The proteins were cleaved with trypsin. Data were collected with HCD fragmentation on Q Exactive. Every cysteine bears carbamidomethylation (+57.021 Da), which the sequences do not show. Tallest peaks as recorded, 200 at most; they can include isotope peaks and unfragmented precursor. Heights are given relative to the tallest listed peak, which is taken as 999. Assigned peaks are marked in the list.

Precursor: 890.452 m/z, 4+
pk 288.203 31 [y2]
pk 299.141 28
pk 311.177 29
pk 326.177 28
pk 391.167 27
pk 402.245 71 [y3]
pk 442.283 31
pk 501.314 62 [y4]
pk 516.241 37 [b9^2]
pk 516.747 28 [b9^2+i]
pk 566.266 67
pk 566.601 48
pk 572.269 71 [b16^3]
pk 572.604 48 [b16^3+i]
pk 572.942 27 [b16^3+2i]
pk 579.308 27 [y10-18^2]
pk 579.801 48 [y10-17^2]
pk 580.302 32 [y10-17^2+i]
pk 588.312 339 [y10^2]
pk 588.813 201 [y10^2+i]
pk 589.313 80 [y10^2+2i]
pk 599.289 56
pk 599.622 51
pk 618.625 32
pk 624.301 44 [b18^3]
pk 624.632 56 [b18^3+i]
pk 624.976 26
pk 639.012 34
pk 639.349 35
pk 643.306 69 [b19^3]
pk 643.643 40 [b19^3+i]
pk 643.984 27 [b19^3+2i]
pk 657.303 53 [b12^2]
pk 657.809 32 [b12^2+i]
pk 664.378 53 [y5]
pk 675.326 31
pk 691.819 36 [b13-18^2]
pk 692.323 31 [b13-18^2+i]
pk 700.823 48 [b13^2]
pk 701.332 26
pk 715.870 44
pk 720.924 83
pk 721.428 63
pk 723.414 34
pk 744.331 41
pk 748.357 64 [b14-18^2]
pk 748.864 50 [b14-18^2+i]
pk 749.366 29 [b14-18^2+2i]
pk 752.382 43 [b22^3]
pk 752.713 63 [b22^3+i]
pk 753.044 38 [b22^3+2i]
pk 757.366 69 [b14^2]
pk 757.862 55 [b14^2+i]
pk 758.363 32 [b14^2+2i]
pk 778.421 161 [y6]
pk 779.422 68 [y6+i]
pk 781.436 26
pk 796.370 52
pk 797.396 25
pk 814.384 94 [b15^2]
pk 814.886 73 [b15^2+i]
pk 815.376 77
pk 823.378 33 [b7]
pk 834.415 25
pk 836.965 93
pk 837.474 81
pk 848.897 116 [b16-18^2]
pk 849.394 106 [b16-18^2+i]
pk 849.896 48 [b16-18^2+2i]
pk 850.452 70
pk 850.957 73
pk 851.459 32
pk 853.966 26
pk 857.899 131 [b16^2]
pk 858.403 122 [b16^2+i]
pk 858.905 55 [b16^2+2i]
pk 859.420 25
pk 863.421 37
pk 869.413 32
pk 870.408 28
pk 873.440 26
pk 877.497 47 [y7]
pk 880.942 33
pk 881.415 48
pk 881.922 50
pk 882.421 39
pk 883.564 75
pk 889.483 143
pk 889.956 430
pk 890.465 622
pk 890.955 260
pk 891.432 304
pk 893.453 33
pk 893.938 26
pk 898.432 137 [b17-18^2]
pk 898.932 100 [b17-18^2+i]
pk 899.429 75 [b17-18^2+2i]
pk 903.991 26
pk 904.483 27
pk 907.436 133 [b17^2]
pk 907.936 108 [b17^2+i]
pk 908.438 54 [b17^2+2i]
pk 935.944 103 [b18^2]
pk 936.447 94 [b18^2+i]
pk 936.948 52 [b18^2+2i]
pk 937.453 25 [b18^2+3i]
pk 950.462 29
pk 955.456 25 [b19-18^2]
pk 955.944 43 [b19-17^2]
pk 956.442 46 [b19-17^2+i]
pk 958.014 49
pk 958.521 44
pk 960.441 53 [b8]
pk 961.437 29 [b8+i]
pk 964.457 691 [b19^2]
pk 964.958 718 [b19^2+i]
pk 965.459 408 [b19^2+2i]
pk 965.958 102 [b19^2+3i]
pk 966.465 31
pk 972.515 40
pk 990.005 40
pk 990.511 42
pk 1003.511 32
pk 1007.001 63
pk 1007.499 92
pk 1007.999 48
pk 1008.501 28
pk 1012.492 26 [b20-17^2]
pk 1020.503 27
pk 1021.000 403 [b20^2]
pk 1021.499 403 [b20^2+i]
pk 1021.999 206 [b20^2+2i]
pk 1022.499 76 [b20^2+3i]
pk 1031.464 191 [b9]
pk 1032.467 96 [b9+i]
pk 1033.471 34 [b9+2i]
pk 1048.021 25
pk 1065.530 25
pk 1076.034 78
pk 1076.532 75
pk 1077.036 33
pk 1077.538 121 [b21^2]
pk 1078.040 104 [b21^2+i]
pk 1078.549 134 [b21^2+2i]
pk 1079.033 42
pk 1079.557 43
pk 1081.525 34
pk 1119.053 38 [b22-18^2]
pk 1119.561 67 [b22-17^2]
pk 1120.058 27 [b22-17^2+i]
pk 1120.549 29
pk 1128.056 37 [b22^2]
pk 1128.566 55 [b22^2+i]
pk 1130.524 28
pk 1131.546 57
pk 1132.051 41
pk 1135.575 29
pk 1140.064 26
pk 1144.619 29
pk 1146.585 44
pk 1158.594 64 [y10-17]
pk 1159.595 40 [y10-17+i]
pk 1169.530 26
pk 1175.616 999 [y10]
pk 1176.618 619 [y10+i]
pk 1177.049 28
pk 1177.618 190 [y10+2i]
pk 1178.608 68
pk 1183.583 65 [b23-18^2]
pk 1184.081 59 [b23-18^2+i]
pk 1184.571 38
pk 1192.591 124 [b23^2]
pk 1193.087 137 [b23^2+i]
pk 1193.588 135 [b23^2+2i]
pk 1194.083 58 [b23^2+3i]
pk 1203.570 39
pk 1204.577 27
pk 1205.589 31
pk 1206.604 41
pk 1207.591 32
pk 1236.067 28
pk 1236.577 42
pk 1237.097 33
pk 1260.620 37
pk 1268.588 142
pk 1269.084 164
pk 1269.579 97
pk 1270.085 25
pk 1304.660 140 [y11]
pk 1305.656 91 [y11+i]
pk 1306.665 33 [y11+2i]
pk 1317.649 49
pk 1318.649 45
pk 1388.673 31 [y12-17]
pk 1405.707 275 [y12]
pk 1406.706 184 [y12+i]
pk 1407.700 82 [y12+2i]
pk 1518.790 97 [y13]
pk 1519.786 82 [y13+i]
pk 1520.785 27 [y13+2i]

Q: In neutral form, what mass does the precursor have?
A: With 1.00728 as the proton mass, (m/z − 1.00728) × 4 = 3557.779 Da.

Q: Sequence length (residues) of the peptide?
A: 33 residues in total.

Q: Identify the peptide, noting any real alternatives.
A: RAAEYMTHAPNASINSVGGIITEPNSVNYVNLR
Match confidence: 99%
Other contenders: none

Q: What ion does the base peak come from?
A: That's y10 at m/z 1175.616, in other words the last 10 residues (PNSVNYVNLR), charge 1+.